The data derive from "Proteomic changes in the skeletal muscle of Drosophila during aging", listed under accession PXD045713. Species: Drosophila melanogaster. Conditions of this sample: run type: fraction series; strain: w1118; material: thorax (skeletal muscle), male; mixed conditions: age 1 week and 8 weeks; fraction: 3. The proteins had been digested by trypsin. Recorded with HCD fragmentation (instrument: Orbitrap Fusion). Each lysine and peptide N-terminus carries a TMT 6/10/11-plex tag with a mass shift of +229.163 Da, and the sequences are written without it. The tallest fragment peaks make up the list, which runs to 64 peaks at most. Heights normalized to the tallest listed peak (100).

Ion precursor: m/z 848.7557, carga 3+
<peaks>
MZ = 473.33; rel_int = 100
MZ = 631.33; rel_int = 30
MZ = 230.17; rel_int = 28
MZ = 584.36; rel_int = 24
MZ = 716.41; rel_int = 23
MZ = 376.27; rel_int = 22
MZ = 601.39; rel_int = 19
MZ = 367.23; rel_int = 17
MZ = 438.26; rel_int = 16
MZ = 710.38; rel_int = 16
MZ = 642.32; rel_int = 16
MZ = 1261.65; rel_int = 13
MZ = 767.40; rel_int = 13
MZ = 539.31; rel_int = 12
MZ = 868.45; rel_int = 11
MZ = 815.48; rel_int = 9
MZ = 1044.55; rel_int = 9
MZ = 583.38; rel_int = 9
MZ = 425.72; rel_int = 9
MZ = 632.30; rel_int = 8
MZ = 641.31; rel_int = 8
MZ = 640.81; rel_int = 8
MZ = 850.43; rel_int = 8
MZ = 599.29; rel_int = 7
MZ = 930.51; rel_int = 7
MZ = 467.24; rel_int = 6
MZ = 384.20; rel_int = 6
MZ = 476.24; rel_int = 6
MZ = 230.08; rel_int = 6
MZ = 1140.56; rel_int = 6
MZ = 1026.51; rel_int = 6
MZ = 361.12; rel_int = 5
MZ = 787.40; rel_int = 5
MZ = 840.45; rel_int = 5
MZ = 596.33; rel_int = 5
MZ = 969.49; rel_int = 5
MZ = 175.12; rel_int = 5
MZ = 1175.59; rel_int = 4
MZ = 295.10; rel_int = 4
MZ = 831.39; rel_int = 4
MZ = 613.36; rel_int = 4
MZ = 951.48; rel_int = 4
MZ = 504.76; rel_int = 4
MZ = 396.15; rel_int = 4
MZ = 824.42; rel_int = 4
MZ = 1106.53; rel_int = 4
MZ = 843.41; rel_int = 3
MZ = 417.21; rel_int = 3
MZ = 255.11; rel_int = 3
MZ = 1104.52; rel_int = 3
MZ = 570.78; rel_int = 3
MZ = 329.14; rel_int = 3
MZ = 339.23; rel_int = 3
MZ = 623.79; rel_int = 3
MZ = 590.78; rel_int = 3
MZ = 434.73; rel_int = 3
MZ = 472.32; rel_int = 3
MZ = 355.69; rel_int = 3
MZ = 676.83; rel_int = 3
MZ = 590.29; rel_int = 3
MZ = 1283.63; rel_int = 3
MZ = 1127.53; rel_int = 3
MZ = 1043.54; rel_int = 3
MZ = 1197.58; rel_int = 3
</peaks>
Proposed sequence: HATGNGTTGNGTAMNDVDQPK
Confidence: almost certain, 99%
Formula: C98[13C]8H172N30[15N]2O38S | Calculated monoisotopic mass: 2543.2440 Da | Mass error: +0.5 ppm | Backbone bonds with an ion: 19 of 20 | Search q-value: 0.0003 | Measured neutral mass: 2543.245 Da
Identified fragments: int. ND (230.08), intact tag (230.17), int. NDV (329.14), a1 (339.23), b5++ (355.69), int. MND (361.12), b1 (367.23), y1 (376.27), b6++ (384.20), b7-H2O++ (425.72), b7++ (434.73), b2 (438.26), y2 (473.33), b8-H2O++ (476.24), b9-H2O++ (504.76), b3 (539.31), b10++ (570.78), y3-H2O (583.38), y3-NH3 (584.36), b11-H2O++ (590.29), b11-NH3++ (590.78), b4 (596.33), b11++ (599.29), y3 (601.39), b12-H2O++ (640.81), b12-H2O++ isotope (641.31), b5 (710.38), y4 (716.41), b6 (767.40), y5 (815.48), a7 (840.45), b7-H2O (850.43), b7 (868.45), y6 (930.51), b8-H2O (951.48), b8 (969.49), b9 (1026.51), y7 (1044.55), b10 (1140.56), y8 (1175.59), b11 (1197.58)